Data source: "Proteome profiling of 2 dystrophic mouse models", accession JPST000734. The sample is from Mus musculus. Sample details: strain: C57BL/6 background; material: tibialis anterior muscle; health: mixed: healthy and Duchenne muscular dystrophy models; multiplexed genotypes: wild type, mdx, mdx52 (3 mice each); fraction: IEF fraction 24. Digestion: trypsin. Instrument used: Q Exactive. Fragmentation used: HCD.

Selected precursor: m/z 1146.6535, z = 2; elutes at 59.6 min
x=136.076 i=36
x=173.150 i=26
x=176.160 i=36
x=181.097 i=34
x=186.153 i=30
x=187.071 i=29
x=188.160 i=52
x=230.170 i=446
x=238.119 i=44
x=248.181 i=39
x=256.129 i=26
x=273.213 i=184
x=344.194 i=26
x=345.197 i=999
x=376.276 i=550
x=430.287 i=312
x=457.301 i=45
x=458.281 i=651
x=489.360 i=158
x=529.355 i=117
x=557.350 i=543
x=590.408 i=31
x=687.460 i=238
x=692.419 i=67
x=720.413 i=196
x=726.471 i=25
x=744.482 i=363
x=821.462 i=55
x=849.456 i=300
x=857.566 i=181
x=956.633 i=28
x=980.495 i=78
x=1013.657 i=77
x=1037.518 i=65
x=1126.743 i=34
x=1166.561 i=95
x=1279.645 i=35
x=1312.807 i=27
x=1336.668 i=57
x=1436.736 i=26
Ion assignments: y1+ +K(+229.16) (376.276) | y2+ +I (489.360) | y3+ +T (590.408) | y4+ +P (687.460) | y5+ +G (744.482) | y6+ +L (857.566) | y7+ +V (956.633) | y8+ +G (1013.657) | y9+ +L (1126.743) | y11+ +GE (1312.807) | b1+ +(+229.16)-D (345.197) | b2+ +I (458.281) | b3+ +V (557.350) | b4+ +Y (720.413) | b5+ +E (849.456) | b6+ +M (980.495) | b7+ +G (1037.518) | b8+ +E (1166.561) | b9+ +L (1279.645) | b10+ +G (1336.668) | y5-H2O+ (726.471) | a2+ (430.287) | a3+ (529.355) | a4+ (692.419) | a5+ (821.462) | GE internal (187.071) | GPT-H2O internal (238.119) | GPT internal (256.129) | imm Y (136.076) | tag ion (230.170)
Sequence: (+229.16)-DIVYEMGELGVLGPTIK(+229.16)
Match probability: 99%
Formula: C99[13C]8H176N20[15N]2O30S; Theoretical neutral mass: 2291.2853 Da; Precursor error: +3.1 ppm; Intensity explained: 92%; Bond coverage: 16 of 16; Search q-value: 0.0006; From protein: Glutaryl-CoA dehydrogenase, mitochondrial (Gcdh, Q60759); Location: 95-111; Taxon: Mus musculus; Observed mass: 2291.292 Da; Stretches of unproven order: none